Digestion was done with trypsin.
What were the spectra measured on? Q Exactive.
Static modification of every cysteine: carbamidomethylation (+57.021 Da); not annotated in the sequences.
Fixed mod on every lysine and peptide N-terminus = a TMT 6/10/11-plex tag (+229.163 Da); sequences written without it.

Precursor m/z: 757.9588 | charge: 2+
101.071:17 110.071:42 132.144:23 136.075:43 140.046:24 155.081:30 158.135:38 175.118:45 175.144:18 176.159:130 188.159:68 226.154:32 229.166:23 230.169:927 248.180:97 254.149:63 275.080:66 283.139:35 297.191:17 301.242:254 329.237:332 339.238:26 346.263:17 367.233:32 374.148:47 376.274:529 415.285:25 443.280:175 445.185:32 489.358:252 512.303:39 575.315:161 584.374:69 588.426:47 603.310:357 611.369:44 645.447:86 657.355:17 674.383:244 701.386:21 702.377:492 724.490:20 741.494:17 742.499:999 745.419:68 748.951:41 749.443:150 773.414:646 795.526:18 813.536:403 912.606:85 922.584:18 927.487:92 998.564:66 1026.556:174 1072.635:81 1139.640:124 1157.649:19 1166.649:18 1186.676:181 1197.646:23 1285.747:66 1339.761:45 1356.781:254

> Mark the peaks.
y1 (376.274), y2 (489.358), y3 (588.426), y4 (645.447), y5 (742.499), y6 (813.536), y7 (912.606), y8 (1072.635), y9 (1186.676), b1 (329.237), b2 (443.280), b3 (603.310), b4 (702.377), b5 (773.414), b7 (927.487), b8 (1026.556), b9 (1139.640), a1 (301.242), a2 (415.285), a3 (575.315), a4 (674.383), a5 (745.419), a8 (998.564), precursor-H2O²⁺ (748.951), precursor-NH3²⁺ (749.443), int(PG) (155.081), int(PGV) (254.149), int(NC) (275.080), int(PGVI) (367.233), int(NCV) (374.148), int(NCVA) (445.185), tag ion (230.169)

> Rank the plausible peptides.
VNCVAPGVIK
Certainty: 99%
Alternative assignments: n/a

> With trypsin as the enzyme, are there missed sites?
None were missed.

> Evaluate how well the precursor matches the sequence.
Theory gives m/z 757.9601; the error is then -1.7 ppm.